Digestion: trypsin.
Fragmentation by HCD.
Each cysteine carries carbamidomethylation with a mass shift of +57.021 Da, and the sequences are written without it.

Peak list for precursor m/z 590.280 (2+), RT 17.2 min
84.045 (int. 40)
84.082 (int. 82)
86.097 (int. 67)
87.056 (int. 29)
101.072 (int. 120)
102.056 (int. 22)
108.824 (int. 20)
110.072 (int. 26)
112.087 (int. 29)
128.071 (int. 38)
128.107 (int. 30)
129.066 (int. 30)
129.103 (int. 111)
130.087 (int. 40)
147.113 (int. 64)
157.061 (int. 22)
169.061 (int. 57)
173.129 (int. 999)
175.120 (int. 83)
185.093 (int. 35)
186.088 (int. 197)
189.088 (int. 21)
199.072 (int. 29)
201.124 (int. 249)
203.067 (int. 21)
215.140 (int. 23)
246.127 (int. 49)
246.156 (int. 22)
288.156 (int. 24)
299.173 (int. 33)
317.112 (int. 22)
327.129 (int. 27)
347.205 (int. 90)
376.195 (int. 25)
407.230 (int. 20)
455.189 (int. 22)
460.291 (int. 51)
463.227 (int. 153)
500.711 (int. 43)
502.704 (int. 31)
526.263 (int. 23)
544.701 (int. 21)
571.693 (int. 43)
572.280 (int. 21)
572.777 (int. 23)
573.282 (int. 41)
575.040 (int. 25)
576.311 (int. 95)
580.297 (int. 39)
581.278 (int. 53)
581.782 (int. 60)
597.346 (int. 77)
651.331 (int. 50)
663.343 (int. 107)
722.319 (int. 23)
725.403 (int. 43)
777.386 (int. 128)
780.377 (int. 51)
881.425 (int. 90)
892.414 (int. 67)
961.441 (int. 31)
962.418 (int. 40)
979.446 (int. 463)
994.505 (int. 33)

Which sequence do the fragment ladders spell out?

The 2+ precursor ion, m/z 590.280, has neutral mass 1178.545 Da.

y series, read from the C-terminus, starting from water plus a proton (19.018):
y1 175.120: +156.102 = R
y3 376.195: +201.075 = a gap that may be N + S (this step gives no order)
y4 463.227: +87.032 = S
y5 576.311: +113.084 = L/I
y6 663.343: +87.032 = S
y7 777.386: +114.043 = N
y8 892.414: +115.028 = D
y9 979.446: +87.032 = S
Subtracting the last y ion from MH+: 200.11 = a gap that may be L/I + S, or T + V (this step gives no order)

From a start of one proton (1.007), the b ions read from the N-terminal end:
b2 201.124: +200.117 = a gap that may be L/I + S, or T + V (this step gives no order)
b3 288.156: +87.032 = S

Combined: [gap 200.117]SDNSLS[gap 201.075]R. These steps give only the mass of each gap. Any L could be I.

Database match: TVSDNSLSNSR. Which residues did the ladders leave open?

The gap of 200.117 is TV, calculated 200.116.
The gap of 201.075 is NS, calculated 201.075.
Total: 1178.553 Da calculated, 1178.545 Da from the precursor.

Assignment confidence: 90%
Peaks accounted for: 175.120 y(1), 376.195 y(3), 463.227 y(4), 576.311 y(5), 663.343 y(6), 777.386 y(7), 892.414 y(8), 979.446 y(9), 201.124 b(2), 288.156 b(3), 961.441 y(9)-H2O, 962.418 y(9)-NH3, 173.129 a(2), 581.278 precursor-H2O^2+, 203.067 int(SD), 317.112 int(SDN), 86.097 immonium L/I, 87.056 immonium N, 112.087 immonium R-NH3, 581.782 precursor-H2O^2+ isotope